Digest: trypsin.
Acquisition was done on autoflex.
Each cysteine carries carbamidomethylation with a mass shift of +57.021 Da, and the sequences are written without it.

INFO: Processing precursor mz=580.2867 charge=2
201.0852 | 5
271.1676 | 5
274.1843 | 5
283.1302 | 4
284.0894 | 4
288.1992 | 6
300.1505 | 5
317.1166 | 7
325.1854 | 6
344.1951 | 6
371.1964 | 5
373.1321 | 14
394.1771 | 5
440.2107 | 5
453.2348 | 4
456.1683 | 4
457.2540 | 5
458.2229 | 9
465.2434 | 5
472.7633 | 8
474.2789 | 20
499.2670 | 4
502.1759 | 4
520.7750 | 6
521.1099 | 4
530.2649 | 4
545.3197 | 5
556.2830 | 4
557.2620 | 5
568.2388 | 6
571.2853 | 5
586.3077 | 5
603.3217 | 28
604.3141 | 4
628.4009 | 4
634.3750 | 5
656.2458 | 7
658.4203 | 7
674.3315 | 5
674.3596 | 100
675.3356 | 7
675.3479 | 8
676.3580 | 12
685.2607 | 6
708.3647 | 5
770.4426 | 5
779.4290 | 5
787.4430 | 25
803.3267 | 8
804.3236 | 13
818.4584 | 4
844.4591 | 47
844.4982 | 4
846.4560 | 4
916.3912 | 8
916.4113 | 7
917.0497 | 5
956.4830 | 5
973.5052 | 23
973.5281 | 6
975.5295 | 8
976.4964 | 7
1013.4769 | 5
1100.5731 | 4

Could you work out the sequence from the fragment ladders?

The neutral mass calculated from the precursor m/z 580.2867 and charge 2+ is 1158.559 Da.

From a start of water plus a proton (19.018), the y ions read from the C-terminal end:
y2 288.1992: +269.1814 = perhaps L/I + R (order unknown)
y3 474.2789: +186.0797 = W
y4 603.3217: +129.0428 = E
y5 674.3596: +71.0379 = A
y6 787.4430: +113.0834 = L/I
y7 844.4591: +57.0161 = G
y8 973.5052: +129.0461 = E
Taking the last y ion from MH+ leaves 186.06 = perhaps W, or A + D, or E + G (order unknown)

Reading, N- to C-terminus: [186.06 Da]EGLAEW[269.1814 Da] (unresolved stretches are given as masses). Mass does not tell L from I, so L stands for either.

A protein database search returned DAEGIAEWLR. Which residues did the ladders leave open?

186.06 = DA (calculated 186.064)
269.1814 = LR (calculated 269.185)
Whole peptide: calculated 1158.567 Da, measured 1158.559.

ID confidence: 0.99
Matched peaks: 674.3596 y5, 844.4591 y7, 603.3217 y4, 787.4430 y6, 973.5052 y8, 474.2789 y3, 373.1321 b4, 288.1992 y2, 201.0852 AE internal, 571.2853 prec-H2O(2+), 457.2540 y3-NH3, 956.4830 y8-NH3